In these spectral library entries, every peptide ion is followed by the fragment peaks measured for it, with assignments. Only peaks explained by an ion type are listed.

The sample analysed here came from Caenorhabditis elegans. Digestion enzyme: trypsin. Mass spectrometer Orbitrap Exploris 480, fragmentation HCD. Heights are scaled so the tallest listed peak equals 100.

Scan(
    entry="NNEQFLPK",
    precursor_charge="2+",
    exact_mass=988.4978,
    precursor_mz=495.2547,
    mz_array=np.array([120.080,129.101,130.085,147.112,201.097,212.065,226.153,229.092,244.164,276.133,341.106,357.247,358.133,387.164,389.215,405.174,469.168,486.187,504.316,616.238,632.376,633.257,743.405,761.415,858.437,875.456]),
    intensity_array=np.array([24.55,23.62,3.81,16.22,3.92,13.37,13.17,13.99,100.00,2.90,8.94,16.63,7.55,5.20,3.09,5.29,4.17,2.92,10.58,3.69,14.86,3.48,4.97,15.14,4.54,6.90]),
    label=["imm(F)","y1-H2O","y1-NH3","y1","a2","b2-NH3","y2-H2O","b2","y2","QF internal","b3-NH3","y3","b3","EQF-H2O internal","QFL internal","EQF internal","b4-NH3","b4","y4","b5-NH3","y5","b5","y6-H2O","y6","y7-NH3","y7"]
)
Chance of being right: 99%

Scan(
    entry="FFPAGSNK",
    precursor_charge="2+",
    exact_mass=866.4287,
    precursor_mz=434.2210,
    mz_array=np.array([120.080,129.101,130.086,141.102,147.112,169.096,226.118,244.127,261.155,267.148,287.152,295.141,313.150,348.185,387.195,405.206,427.194,459.214,476.244,555.289,556.274,573.295,720.371,721.321]),
    intensity_array=np.array([100.00,9.05,1.27,4.28,3.37,3.62,3.17,2.18,4.16,50.05,49.56,6.90,3.81,1.72,1.15,11.72,2.54,1.49,16.93,4.22,3.20,63.57,1.64,8.59]),
    label=["imm(F)","y1-H2O","y1-NH3","PA-CO internal","y1","PA internal","PAG internal","y2-NH3","y2","a2","y6(2+)","b2","PAGS internal","y3","y4-H2O","y4","PAGSN internal","y5-NH3","y5","y6-H2O","y6-NH3","y6","y7","b7"]
)
Chance of being right: 99%

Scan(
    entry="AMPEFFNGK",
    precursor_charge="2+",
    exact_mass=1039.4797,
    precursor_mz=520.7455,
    mz_array=np.array([120.080,129.101,130.086,147.112,175.089,199.107,203.084,204.134,227.101,301.151,318.178,374.169,410.701,411.197,419.706,448.215,465.244,595.288,612.311,741.353,820.393,821.385,838.406]),
    intensity_array=np.array([24.62,21.18,7.86,15.39,56.35,26.66,11.95,9.82,34.50,5.63,10.63,10.77,6.48,3.90,100.00,5.18,10.38,4.02,46.24,32.32,2.97,8.53,50.20]),
    label=["imm(F)","y1-H2O","y1-NH3","y1","a2","PE-CO internal","b2","y2","PE internal","y3-NH3","y3","PEF internal","y7-H2O(2+)","y7-NH3(2+)","y7(2+)","y4-NH3","y4","y5-NH3","y5","y6","y7-H2O","y7-NH3","y7"]
)
Chance of being right: 99%